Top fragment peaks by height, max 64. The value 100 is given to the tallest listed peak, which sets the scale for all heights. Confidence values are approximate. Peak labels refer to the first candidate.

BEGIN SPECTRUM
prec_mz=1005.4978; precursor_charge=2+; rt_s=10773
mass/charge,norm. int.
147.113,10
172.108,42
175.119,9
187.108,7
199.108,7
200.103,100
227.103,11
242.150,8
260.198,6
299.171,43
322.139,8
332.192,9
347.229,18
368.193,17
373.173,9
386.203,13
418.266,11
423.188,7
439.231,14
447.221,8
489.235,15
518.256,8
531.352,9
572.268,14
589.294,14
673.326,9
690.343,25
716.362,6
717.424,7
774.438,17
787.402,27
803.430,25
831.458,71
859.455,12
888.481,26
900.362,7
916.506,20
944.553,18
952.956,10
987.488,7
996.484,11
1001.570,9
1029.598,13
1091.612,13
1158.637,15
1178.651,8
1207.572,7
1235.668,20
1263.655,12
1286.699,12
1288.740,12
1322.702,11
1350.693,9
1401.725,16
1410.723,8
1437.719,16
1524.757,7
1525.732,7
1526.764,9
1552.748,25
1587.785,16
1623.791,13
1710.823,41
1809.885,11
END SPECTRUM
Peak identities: 147.113 y1; 332.192 y3; 447.221 y4; 518.256 y5; 589.294 y6; 690.343 y7; 803.430 y8; 916.506 y9; 1029.598 y10; 1158.637 y11; 1286.699 y13; 1401.725 y14; 1587.785 y16; 322.139 b3; 423.188 b4; 572.268 y6-NH3; 996.484 parent-H2O(2+)
Possible identities:
#1 TGYTGEDGAELLLTAADGQK (90%)
PTMs: none; Molecular formula: C85H136N22O34; Theoretical neutral mass: 2008.9589 Da; Precursor error: +11.0 ppm; Bonds covered: 14 of 19; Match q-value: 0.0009; Measured neutral mass: 2008.981 Da

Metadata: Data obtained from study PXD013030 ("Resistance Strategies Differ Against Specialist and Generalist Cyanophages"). Digestion of the proteins employed trypsin. Mass spectrometer: Q Exactive. Fragmentation method: HCD.